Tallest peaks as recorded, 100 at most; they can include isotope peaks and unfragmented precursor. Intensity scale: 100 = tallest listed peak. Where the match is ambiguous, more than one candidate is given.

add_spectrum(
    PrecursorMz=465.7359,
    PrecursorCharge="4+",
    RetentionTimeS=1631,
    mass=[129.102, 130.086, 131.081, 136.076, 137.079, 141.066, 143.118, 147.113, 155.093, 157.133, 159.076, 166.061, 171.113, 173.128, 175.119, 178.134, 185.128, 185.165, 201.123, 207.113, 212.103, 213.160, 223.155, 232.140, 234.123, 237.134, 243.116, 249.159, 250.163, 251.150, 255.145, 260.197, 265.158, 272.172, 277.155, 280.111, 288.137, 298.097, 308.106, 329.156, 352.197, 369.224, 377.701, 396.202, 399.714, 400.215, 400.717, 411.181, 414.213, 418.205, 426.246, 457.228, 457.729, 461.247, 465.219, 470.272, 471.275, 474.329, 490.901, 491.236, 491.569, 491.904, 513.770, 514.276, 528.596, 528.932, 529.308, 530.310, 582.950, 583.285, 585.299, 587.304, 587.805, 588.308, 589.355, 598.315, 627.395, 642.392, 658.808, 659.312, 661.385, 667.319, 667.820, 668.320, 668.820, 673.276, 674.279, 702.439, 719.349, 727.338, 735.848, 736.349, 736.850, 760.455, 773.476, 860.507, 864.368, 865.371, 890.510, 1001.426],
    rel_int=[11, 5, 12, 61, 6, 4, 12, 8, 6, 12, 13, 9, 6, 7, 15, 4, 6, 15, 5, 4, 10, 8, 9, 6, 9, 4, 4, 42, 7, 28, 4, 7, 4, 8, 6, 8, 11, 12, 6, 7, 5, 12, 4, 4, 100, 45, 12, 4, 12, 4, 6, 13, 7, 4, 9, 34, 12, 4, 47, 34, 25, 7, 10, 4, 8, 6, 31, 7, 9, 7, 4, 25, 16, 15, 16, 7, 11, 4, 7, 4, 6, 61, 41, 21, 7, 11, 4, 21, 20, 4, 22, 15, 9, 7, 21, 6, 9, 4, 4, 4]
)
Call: IYLHC[Carbamidomethyl]FLDGRDTPPR
Confidence in the match: 0.99
Precursor error: -0.2 ppm
Matched intensity: 67%
Backbone bonds with an ion: 13 of 14
Protein: 2,3-bisphosphoglycerate-independent phosphoglycerate mutase (gpmI, B6EHF5)
Measured neutral mass: 1858.914 Da
What each peak is: [(399.714, "y7 2+"), (136.076, "Imm-Y"), (667.319, "y11 2+"), (490.901, "y12 3+"), (400.215, "y7 2+ iso1"), (249.159, "a2"), (667.820, "y11 2+ iso1"), (491.236, "y12 3+ iso1"), (470.272, "y4"), (251.150, "int LH"), (491.569, "y12 3+ iso2"), (587.304, "y10 2+"), (735.848, "y12 2+"), (668.320, "y11 2+ iso2"), (587.805, "y10 2+ iso1"), (588.308, "y10 2+ iso2"), (175.119, "y1"), (736.349, "y12 2+ iso1"), (457.228, "y8 2+"), (414.213, "int YLH"), (369.224, "y3"), (471.275, "y4 iso1"), (400.717, "y7 2+ iso2"), (298.097, "int HC[Carbamidomethyl]"), (513.770, "y9 2+"), (582.950, "y14 3+"), (736.850, "y12 2+ iso2"), (223.155, "int LH-CO"), (528.596, "y13 3+"), (280.111, "int C[Carbamidomethyl]F-CO"), (272.172, "y2"), (250.163, "a2 iso1"), (457.729, "y8 2+ iso1"), (668.820, "y11 2+ iso3"), (491.904, "y12 3+ iso3"), (329.156, "int DGR"), (583.285, "y14 3+ iso1"), (658.808, "y11-NH3 2+"), (308.106, "int C[Carbamidomethyl]F"), (137.079, "Imm-Y iso1"), (528.932, "y13 3+ iso1"), (277.155, "b2"), (352.197, "y3-NH3"), (255.145, "y2-NH3"), (659.312, "y11-NH3 2+ iso1"), (411.181, "int LHC[Carbamidomethyl]"), (585.299, "y5"), (727.338, "y12-NH3 2+"), (514.276, "y9 2+ iso1")]

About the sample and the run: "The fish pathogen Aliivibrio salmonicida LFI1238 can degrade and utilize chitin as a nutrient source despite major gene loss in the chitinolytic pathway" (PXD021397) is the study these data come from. This one is from Aliivibrio salmonicida LFI1238. Digestion of the proteins employed trypsin. The instrument was Q Exactive, and the fragmentation method was HCD.